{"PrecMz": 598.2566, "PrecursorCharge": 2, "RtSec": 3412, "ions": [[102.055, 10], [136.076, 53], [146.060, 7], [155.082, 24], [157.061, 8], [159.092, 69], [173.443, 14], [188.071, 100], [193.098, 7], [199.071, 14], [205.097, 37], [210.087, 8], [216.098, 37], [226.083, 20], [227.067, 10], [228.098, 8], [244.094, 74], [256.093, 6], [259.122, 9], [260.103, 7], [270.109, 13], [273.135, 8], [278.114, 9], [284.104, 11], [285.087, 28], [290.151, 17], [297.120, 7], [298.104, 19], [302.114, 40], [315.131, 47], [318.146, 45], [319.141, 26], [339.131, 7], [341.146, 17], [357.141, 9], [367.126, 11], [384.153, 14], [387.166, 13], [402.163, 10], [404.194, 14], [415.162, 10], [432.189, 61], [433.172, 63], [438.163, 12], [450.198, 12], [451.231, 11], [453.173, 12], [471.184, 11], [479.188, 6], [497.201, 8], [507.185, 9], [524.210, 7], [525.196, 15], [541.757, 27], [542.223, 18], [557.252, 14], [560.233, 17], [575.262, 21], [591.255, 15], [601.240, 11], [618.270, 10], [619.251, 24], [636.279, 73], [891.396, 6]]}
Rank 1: NEASSAPGYNW
Estimated confidence: 99%
Close rivals: none found
PTMs: none
Elemental formula: C52H70N14O19
Precursor error: +3.7 ppm
Explained intensity: 55%
Cleavages seen: 6 of 10
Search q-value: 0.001
Taxon: Homo sapiens
Neutral mass: 1194.499 Da
Residues the ladder does not order: N1-E2, S5-A6, P7-Y9
Assignments: y1 205.097 | y2 319.141 | y5 636.279 | b2 244.094 | b3 315.131 | b4 402.163 | b6 560.233 | y2-NH3 302.114 | y5-NH3 619.251 | b2-H2O 226.083 | b2-NH3 227.067 | b3-H2O 297.120 | b3-NH3 298.104 | b4-H2O 384.153 | b5-H2O 471.184 | b6-H2O 542.223 | a2 216.098 | internal PG 155.082 | internal YN 278.114 | internal PGY 318.146 | internal PGYN 432.189 | imm. E 102.055 | imm. Y 136.076 | imm. W 159.092

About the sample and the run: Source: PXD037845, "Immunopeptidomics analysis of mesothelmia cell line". This sample is of Homo sapiens origin. HLA class I immunopeptidome of a patient-derived epithelioid mesothelioma cell line, explored to find candidate tumor antigens (cancer testis antigens, endogenous retrovirus-derived and modified peptides) for vaccines. HLA-I peptides were immunoprecipitated from one cell line and fractionated into 10 pooled RP-HPLC fractions, each analysed by LC-MS/MS. Cryomilled cells lysed in IGEPAL buffer; HLA-I complexes captured with W6/32 antibody, eluted with 10% acetic acid, RP-HPLC fractionated into 48 fractions concatenated to 10; nanoLC C18 Orbitrap Fusion DDA, HCD, no enzyme. Undigested sample; no protease applied. Spectra were acquired on Orbitrap Fusion.